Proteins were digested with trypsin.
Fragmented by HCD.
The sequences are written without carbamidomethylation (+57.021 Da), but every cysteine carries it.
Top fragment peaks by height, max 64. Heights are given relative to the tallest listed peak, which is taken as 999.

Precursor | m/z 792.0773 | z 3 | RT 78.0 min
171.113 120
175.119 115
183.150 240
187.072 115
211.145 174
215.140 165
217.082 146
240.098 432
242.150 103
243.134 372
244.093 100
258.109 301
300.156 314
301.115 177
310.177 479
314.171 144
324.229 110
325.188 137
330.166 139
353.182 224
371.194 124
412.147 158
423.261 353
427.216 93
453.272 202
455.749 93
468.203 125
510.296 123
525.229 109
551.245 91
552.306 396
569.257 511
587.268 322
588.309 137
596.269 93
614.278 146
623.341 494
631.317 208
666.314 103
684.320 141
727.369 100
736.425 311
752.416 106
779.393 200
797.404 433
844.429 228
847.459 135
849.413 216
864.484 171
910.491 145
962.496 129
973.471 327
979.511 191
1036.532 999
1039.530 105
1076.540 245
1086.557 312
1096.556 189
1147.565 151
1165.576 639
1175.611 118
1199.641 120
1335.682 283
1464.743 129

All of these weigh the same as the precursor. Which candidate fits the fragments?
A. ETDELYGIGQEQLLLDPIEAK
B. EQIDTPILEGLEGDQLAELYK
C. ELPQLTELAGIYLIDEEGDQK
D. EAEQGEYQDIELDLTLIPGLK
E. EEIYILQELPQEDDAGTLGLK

Choice B, EQIDTPILEGLEGDQLAELYK. The b and y ions that match come to 0 for A, 18 for B, 1 for C, 0 for D and 0 for E.

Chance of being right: 99%
Marked peaks: y(2) at 310.177; y(3) at 423.261; y(4) at 552.306; y(5) at 623.341; y(6) at 736.425; y(7) at 864.484; y(8) at 979.511; y(9) at 1036.532; y(10) at 1165.576; y(12) at 1335.682; b(2) at 258.109; b(3) at 371.194; b(5) at 587.268; b(6) at 684.320; b(7) at 797.404; b(8) at 910.491; b(9) at 1039.530; b(10) at 1096.556; y(7)-17 at 847.459; y(10)-18 at 1147.565; y(11)-17^2+ at 631.317; b(2)-18 at 240.098; b(3)-18 at 353.182; b(5)-18 at 569.257; b(6)-18 at 666.314; b(7)-18 at 779.393; GL internal at 171.113; PI-28 internal at 183.150; EG internal at 187.072; PI internal at 211.145; LE-28 internal at 215.140; DT internal at 217.082; QI internal at 242.150; LE internal at 243.134; DQ internal at 244.093; LEG internal at 300.156; GDQ internal at 301.115; LAE internal at 314.171; PIL internal at 324.229; IDT internal at 330.166; PILE internal at 453.272; PILEG internal at 510.296